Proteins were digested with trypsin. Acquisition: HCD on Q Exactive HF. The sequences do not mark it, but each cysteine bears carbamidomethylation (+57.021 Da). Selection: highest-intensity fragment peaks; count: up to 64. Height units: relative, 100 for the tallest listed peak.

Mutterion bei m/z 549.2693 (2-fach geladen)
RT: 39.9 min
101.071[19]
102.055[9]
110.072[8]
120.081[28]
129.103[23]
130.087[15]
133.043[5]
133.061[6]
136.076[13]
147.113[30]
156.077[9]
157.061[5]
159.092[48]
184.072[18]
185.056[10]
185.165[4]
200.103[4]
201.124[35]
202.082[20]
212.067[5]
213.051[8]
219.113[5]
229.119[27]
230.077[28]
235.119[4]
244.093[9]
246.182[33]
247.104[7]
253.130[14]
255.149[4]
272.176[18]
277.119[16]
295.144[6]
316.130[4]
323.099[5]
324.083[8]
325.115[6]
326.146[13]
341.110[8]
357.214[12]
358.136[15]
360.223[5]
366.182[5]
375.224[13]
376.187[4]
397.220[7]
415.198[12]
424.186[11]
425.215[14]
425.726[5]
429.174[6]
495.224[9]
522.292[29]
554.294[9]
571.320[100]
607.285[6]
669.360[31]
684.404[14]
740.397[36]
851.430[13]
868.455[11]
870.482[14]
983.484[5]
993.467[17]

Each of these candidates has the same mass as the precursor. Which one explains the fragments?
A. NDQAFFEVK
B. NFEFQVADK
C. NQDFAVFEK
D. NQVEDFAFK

A, that is, NDQAFFEVK. b and y ions matched to peaks: 11 for A, 2 for B, 5 for C and 2 for D.

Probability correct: 99%
Annotated peaks: 147.113 y1 +K, 246.182 y2 +V, 375.224 y3 +E, 522.292 y4 +F, 669.360 y5 +F, 740.397 y6 +A, 868.455 y7 +Q, 983.484 y8 +D, 230.077 b2 +ND, 358.136 b3 +Q, 429.174 b4 +A, 129.103 y1-H2O, 130.087 y1-NH3, 357.214 y3-H2O, 851.430 y7-NH3, 425.726 y7-H2O++, 212.067 b2-H2O, 213.051 b2-NH3, 341.110 b3-NH3, 202.082 a2, 366.182 internal AFF, 376.187 internal FEV, 424.186 internal FFE, 495.224 internal AFFE, 101.071 Q immonium, 102.055 E immonium, 120.081 F immonium